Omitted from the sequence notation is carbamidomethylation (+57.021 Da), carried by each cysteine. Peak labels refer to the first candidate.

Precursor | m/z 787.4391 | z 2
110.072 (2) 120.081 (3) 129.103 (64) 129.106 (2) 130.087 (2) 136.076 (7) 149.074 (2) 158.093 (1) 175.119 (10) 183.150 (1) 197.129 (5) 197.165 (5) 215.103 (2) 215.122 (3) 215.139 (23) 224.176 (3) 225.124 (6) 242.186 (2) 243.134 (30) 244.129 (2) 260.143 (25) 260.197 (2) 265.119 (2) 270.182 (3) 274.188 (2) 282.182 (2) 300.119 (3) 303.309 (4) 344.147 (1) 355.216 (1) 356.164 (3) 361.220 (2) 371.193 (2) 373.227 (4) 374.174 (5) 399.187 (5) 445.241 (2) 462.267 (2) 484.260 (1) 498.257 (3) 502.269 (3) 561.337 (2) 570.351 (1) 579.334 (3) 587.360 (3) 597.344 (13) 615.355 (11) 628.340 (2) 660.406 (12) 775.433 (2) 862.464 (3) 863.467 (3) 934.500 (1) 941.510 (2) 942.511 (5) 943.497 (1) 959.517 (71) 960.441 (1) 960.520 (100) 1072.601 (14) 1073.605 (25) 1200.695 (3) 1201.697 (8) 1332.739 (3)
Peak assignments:
| m/z | ion |
|---|---|
| 175.119 | y1 +R |
| 274.188 | y2 +V |
| 361.220 | y3 +S |
| 462.267 | y4 +T |
| 561.337 | y5 +V |
| 660.406 | y6 +V |
| 775.433 | y7 +D |
| 862.464 | y8 +S |
| 959.517 | y9 +P |
| 1072.601 | y10 +L |
| 1200.695 | y11 +K |
| 243.134 | b2 +EL |
| 374.174 | b3 +M |
| 502.269 | b4 +K |
| 615.355 | b5 +L |
| 158.093 | y1-NH3 |
| 445.241 | y4-NH3 |
| 941.510 | y9-H2O |
| 225.124 | b2-H2O |
| 356.164 | b3-H2O |
| 484.260 | b4-H2O |
| 597.344 | b5-H2O |
| 215.139 | a2 |
| 587.360 | a5 |
| 215.103 | internal-DV |
| 242.186 | internal-KL |
| 260.143 | internal-MK |
| 300.119 | internal-PSD |
| 373.227 | internal-LMK |
| 399.187 | internal-PSDV |
| 498.257 | internal-PSDVV |
ID: ELMKLPSDVVTSVR
Est. probability: 0.99
PTMs: none; Elemental formula: C68H120N18O22S; Theoretical neutral mass: 1572.8545 Da; Precursor error: +5.8 ppm; Cleavages seen: 12 of 13; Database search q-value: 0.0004; Source protein: Ornithine aminotransferase, mitochondrial (Oat, P29758); Protein positions: 359-372; Taxon: Mus musculus

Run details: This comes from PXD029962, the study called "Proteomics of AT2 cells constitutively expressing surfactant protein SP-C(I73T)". The sample was sourced from Mus musculus. Recorded for this sample: strain: C57BL/6J; material: isolated lung alveolar type 2 cells; genotype: wild type (WT/CreERT). The protease here was trypsin. Measured on Q Exactive HF (HCD).